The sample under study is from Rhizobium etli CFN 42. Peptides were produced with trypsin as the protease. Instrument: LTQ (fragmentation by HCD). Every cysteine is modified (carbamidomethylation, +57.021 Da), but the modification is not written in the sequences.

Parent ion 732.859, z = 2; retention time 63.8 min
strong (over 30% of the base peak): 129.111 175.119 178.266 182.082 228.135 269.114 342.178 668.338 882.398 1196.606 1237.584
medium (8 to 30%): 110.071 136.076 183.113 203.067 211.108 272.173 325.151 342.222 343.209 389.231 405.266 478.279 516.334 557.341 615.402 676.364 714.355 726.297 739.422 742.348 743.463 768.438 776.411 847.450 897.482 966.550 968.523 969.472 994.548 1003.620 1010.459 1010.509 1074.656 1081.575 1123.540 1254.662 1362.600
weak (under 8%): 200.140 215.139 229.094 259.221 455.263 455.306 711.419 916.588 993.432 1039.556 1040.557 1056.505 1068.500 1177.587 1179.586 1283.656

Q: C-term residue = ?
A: Residue: tyrosine (Y).

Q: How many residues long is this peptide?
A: 13 amino acid residues.

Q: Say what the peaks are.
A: Y immonium = 136.076, y1 = 182.082, a2 = 200.140, b2-17 = 211.108, b2 = 228.135, y2 = 269.114, b3-17 = 325.151, b3 = 342.178, b4 = 455.263, y7 = 726.297, b6 = 739.422, y8 = 882.398, a9 = 966.550, y9-17 = 993.432, b9 = 994.548, y9 = 1010.459, b10 = 1081.575, y10 = 1123.540, b11-17 = 1179.586, b11 = 1196.606, y11 = 1237.584

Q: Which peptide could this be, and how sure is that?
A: LNNLQRPSASDSY
Confidence: 99%

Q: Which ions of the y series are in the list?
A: y1, y2, y7, y8, y9, y10 and y11.

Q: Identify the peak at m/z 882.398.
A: m/z 882.398 = y8; the last 8 residues (RPSASDSY), charge 1+.